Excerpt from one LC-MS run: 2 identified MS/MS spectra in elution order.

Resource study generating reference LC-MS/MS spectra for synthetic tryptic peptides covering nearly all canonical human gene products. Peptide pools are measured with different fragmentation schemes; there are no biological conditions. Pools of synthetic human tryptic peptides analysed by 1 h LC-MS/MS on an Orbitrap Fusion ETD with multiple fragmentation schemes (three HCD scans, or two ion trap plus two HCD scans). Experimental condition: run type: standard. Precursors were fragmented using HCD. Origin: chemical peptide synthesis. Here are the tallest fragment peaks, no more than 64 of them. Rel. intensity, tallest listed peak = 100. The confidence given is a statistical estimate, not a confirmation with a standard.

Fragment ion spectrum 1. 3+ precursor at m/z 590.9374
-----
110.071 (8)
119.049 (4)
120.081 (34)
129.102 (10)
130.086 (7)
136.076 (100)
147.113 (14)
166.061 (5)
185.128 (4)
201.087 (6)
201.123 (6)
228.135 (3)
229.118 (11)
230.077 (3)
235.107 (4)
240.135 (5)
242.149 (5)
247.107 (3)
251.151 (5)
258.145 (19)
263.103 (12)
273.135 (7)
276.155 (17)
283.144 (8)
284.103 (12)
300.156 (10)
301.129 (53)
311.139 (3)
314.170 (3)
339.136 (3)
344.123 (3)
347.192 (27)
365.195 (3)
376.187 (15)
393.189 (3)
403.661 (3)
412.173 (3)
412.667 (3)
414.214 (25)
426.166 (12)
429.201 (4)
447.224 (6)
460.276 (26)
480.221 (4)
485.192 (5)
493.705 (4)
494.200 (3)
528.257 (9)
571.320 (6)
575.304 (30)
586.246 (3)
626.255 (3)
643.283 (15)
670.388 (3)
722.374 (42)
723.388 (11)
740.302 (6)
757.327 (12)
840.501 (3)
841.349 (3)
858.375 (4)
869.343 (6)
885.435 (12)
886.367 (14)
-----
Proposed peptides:
#1 YHLNDNEYFDLAEK (confident, 99%)
Peak assignments: 136.076: imm Y, 301.129: b2, 722.374: y6, 120.081: imm F, 575.304: y5, 347.192: y3, 460.276: y4, 414.214: b3, 258.145: y2-H2O, 276.155: y2, 643.283: b5, 376.187: internal FDL, 886.367: b7, 147.113: y1, 263.103: internal FD, 426.166: internal YFD, 757.327: b6, 885.435: y7, 229.118: internal DL, 129.102: y1-H2O, 300.156: internal DLA, 528.257: b4, 110.071: imm H, 283.144: internal YF-CO, 273.135: a2, 130.086: y1-NH3, 869.343: b7-NH3, 447.224: internal FDLA, 201.123: internal DL-CO, 740.302: b6-NH3, 201.087: internal AE, 251.151: internal HL, 480.221: internal HLND, 858.375: a7, 185.128: internal LA, 235.107: internal FD-CO, 429.201: internal DLAE, 230.077: internal ND, 344.123: internal NDN, 626.255: b5-NH3, 228.135: internal LN, 311.139: internal YF, 314.170: internal LAE, 365.195: internal HLN

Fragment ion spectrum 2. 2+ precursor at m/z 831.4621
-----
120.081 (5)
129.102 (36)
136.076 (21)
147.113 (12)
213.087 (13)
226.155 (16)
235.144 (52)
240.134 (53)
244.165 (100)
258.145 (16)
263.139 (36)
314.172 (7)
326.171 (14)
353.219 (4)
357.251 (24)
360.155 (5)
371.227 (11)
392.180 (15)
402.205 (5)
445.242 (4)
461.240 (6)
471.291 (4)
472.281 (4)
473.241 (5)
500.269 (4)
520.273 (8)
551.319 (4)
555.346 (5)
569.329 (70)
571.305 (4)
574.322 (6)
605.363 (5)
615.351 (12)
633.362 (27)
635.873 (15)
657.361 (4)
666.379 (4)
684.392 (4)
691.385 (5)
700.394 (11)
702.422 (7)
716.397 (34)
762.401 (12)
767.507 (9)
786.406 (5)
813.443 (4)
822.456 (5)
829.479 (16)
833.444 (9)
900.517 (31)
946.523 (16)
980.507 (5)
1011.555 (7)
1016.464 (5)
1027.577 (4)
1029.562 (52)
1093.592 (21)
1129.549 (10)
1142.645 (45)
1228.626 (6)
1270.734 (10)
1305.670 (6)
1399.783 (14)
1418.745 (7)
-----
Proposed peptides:
#1 YVEKLEALFPDLPK (confident, 99%)
Peak assignments: 244.165: y2, 569.329: y5, 240.134: internal EK-H2O, 235.144: a2, 1029.562: y9, 1142.645: y10, 129.102: y1-H2O, 263.139: b2, 716.397: y6, 900.517: y8, 633.362: b5, 357.251: y3, 136.076: imm Y, 1093.592: b9, 946.523: b8, 258.145: internal EK, 226.155: y2-H2O, 829.479: y7, 392.180: b3, 635.873: y11++, 326.171: internal PDL, 1399.783: y12, 213.087: internal PD, 762.401: b6, 147.113: y1, 615.351: b5-H2O, 371.227: internal EKL, 700.394: y12++, 1270.734: y11, 833.444: b7, 520.273: b4, 1011.555: y9-H2O, 1418.745: b12, 314.172: internal LEA, 1305.670: b11, 461.240: internal EALF, 120.081: imm F, 473.241: internal LFPD, 822.456: prec-H2O++, 605.363: a5, 691.385: y12-H2O++, 360.155: internal FPD, 353.219: internal EKL-H2O, 500.269: internal EKLE, 551.319: y5-H2O, 472.281: y4